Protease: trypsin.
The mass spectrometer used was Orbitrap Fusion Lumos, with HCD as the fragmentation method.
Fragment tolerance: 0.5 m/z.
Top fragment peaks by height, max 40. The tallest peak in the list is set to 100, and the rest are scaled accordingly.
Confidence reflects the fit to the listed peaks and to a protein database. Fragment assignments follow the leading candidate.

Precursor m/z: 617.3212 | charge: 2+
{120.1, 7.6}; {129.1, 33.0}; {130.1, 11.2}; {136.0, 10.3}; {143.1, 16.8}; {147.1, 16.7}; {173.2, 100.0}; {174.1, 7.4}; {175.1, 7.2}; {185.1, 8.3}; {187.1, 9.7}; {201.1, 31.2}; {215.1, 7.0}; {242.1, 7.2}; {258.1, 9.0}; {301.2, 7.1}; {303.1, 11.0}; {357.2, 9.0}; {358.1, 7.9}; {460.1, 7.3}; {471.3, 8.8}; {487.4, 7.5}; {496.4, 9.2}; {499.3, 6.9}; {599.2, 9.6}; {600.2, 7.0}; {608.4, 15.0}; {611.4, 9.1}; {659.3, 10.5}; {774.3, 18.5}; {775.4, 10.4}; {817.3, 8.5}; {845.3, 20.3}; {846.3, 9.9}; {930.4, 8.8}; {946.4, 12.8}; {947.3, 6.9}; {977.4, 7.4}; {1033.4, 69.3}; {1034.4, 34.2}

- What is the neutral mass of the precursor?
  1232.628 Da, i.e. (m/z − 1.00728) × 2.

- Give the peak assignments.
  129.1 = y1-18, 147.1 = y1, 173.2 = a2, 201.1 = b2, 608.4 = precursor-18^2, 659.3 = y6, 774.3 = y7 or b8, 845.3 = y8, 846.3 = y8 M+1, 946.4 = y9, 947.3 = y9 M+1, 1033.4 = y10, 1034.4 = y10 M+1

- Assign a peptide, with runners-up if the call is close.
  TVSTADAQELAK [confident, 99%]

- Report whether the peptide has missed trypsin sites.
  Count: 0.

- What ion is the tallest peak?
  m/z 173.2 represents a2, namely the first 2 residues (TV), charge 1+, minus CO.

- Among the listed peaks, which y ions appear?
  y1, y6, y8, y9 and y10.

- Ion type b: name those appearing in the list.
  b2.